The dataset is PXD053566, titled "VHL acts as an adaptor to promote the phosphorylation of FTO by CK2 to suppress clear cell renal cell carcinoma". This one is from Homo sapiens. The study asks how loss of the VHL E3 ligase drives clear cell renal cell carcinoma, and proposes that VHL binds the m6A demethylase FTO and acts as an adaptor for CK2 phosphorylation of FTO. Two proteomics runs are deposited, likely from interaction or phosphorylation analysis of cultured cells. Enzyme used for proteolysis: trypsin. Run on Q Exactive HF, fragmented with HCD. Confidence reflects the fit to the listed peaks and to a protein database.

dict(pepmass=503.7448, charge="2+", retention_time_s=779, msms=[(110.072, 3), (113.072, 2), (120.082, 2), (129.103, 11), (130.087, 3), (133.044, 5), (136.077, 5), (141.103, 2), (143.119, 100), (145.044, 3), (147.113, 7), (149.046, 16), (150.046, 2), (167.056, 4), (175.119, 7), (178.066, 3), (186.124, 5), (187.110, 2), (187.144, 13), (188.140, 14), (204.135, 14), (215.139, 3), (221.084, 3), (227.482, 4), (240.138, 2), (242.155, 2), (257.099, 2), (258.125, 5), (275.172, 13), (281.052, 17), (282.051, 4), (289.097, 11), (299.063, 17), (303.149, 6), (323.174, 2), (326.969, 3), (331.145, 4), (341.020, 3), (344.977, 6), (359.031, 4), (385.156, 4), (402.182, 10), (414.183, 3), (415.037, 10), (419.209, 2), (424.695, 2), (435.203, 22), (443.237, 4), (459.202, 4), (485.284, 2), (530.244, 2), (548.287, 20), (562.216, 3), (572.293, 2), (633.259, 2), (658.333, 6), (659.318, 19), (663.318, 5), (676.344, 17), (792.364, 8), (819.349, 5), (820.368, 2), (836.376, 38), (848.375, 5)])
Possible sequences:
#1 [+57.0215]-LC[+57.0215]QLC[+57.0215]AGK (85%)
Modifications: carbamidomethylation on the N-terminus, carbamidomethylation on C2 and carbamidomethylation on C5
Error: +1.5 ppm
Matched intensity: 61%
Cleavages seen: 7 of 7
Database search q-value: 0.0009
Taxon: Bos taurus
Observed mass: 1005.475 Da
Assigned peaks: y1-H2O (129.103), y1-NH3 (130.087), C(cam) immonium (133.044), a1 (143.119), y1 (147.113), y2-H2O (186.124), y2-NH3 (187.110), y2 (204.135), y3 (275.172), C[+57.0215]Q internal (289.097), a2 (303.149), b2 (331.145), C[+57.0215]QL internal (402.182), y4 (435.203), b3 (459.202), y5 (548.287), C[+57.0215]QLC[+57.0215] internal (562.216), b4 (572.293), y6-NH3 (659.318), y6 (676.344), y7-NH3 (819.349), y7 (836.376)